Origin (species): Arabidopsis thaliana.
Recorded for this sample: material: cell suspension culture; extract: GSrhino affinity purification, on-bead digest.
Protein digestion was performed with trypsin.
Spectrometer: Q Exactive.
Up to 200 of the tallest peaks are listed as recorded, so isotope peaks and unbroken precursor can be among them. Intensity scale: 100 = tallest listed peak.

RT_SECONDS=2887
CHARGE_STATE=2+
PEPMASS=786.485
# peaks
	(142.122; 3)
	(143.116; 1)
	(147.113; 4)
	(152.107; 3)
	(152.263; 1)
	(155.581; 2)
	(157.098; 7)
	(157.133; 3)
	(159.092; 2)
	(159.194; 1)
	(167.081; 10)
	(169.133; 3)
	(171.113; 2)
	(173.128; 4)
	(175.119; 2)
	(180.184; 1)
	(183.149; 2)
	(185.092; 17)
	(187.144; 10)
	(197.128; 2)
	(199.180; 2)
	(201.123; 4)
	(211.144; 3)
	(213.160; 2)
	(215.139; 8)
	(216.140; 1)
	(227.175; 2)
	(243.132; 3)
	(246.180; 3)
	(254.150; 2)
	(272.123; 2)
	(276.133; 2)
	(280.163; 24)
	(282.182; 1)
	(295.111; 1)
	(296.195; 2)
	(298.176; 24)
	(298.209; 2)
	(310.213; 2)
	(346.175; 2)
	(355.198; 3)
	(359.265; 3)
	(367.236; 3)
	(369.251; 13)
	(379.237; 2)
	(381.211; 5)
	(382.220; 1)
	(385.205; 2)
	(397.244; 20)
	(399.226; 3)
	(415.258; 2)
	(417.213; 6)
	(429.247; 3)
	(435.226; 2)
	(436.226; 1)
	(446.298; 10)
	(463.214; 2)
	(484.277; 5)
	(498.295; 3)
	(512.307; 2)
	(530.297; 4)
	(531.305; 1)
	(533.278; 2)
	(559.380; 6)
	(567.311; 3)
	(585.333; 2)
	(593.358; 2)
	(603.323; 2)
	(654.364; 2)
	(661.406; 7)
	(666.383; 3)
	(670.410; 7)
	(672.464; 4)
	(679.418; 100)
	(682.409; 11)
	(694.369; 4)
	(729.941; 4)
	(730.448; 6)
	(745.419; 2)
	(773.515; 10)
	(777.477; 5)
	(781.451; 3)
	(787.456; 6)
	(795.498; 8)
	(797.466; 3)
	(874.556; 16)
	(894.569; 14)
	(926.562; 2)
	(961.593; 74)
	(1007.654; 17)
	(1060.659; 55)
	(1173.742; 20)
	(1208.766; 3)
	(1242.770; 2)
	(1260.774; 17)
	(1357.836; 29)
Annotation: 147.113 y1+ +K | 246.180 y2+ +V | 359.265 y3+ +L | 446.298 y4+ +S | 559.380 y5+ +L | 672.464 y6+ +L | 773.515 y7+ +T | 874.556 y8+ +T | 961.593 y9+ +S | 1060.659 y10+ +V | 1173.742 y11+ +L | 1260.774 y12+ +S | 1357.836 y13+ +P | 679.418 y13++ | 729.941 y14++ +T | 215.139 b2+ +LT | 399.226 b4+ +PS | 512.307 b5+ +L | 1242.770 y12-H2O+ | 670.410 y13-H2O++ | 197.128 b2-H2O+ | 381.211 b4-H2O+ | 593.358 b6-H2O+ | 781.451 b8-H2O+ | 187.144 a2+ | 777.477 precursor-H2O++ | 157.098 internal-PS-CO | 167.081 internal-PS-H2O | 173.128 internal-SL-CO | 185.092 internal-PS | 199.180 internal-LL-CO | 201.123 internal-SL | 213.160 internal-LV | 227.175 internal-LL | 280.163 internal-PSL-H2O | 298.176 internal-PSL | 397.244 internal-PSLV | 415.258 internal-TLLS | 484.277 internal-PSLVS | 216.140 b2+ 13C | 730.448 y14++ 13C
Top candidate: LTPSLVSTTLLSLVK - secure, 99%
Mods: none; Monoisotopic mass: 1570.9546 Da; Explained intensity: 74%; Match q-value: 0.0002; Precursor neutral mass: 1570.955 Da; Order not fixed by the main ion series: none